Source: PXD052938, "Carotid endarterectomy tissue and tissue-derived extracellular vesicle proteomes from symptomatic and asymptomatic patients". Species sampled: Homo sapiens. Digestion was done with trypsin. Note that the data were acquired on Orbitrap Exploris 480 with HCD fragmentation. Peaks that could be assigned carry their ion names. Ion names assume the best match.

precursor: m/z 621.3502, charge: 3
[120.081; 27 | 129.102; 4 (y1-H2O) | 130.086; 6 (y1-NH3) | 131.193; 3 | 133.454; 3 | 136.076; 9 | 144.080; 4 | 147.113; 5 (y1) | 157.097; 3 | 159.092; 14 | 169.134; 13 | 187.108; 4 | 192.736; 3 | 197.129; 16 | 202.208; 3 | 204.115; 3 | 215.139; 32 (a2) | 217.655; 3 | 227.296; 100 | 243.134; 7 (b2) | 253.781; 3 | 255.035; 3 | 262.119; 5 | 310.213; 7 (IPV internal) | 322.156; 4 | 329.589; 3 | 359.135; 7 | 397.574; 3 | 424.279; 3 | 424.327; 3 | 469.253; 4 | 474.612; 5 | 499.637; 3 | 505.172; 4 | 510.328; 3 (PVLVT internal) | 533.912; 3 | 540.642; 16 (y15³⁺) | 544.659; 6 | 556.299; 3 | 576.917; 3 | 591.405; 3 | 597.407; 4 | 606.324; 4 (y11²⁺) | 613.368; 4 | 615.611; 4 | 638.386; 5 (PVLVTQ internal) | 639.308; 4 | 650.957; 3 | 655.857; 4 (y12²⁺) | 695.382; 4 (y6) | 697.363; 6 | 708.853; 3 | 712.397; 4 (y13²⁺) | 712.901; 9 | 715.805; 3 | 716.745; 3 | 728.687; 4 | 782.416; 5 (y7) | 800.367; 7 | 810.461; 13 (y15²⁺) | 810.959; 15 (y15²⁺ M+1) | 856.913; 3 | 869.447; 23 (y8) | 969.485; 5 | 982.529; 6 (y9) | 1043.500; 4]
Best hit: EIPVLVTQISSTNHPVK
Conf.: very high
Other candidates: n/a
PTMs: none
Molecular formula: C83H140N22O26
Monoisotopic mass: 1861.0309 Da
Matched intensity: 32%
Backbone bonds with an ion: 9 of 16
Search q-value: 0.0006
Neutral mass: 1861.029 Da
Stretches of unproven order: E1-I2, P3-V4, T7-Q8, T12-V16